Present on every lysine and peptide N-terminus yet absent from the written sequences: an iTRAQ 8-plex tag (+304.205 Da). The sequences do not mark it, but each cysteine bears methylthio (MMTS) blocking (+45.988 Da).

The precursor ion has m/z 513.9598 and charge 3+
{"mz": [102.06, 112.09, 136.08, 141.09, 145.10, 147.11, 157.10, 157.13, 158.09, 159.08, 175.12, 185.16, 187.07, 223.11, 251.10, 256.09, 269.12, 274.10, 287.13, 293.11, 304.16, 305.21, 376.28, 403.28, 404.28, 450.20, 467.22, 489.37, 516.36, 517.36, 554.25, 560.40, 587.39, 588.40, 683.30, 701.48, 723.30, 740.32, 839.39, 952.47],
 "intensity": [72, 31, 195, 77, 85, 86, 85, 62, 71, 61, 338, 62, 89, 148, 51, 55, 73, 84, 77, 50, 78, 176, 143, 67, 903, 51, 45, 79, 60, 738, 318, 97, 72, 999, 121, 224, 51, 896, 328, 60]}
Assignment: VLAIVGESYER
Probability correct: 0.99
Alternatives: -
PTMs: only the fixed ones | Molecular formula: C62[13C]7H114N17[15N]O21 | Calculated monoisotopic mass: 1538.8611 Da | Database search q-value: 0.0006 | Order not shown by the fragments: none
Fragment assignments: {"immonium E": 102.06, "immonium R-NH3": 112.09, "immonium Y": 136.08, "internal VG": 157.10, "y1-NH3": 158.09, "internal GE-CO": 159.08, "y1": 175.12, "internal GE": 187.07, "internal SY-CO": 223.11, "internal SY": 251.10, "internal GES-H2O": 256.09, "internal GES": 274.10, "y2-NH3": 287.13, "internal YE": 293.11, "y2": 304.16, "a1": 376.28, "b1": 404.28, "y3-NH3": 450.20, "y3": 467.22, "a2": 489.37, "b2": 517.36, "y4": 554.25, "a3": 560.40, "b3": 588.40, "y5": 683.30, "b4": 701.48, "y6-NH3": 723.30, "y6": 740.32, "y7": 839.39, "y8": 952.47}

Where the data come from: This sample is of Trichinella pseudospiralis origin. ES proteins digested enzymatically, labelled with iTRAQ (113/117 USA, 114/118 AUS, 115/119 RUS), pooled and fractionated; LC-MS/MS on Q Exactive. Sample details: material: excretory-secretory products of muscle larvae; time: muscle larva stage; isolates mixed: USA, Australia, Russia (2 channels each). Protein digestion was performed with trypsin. The instrument was Q Exactive.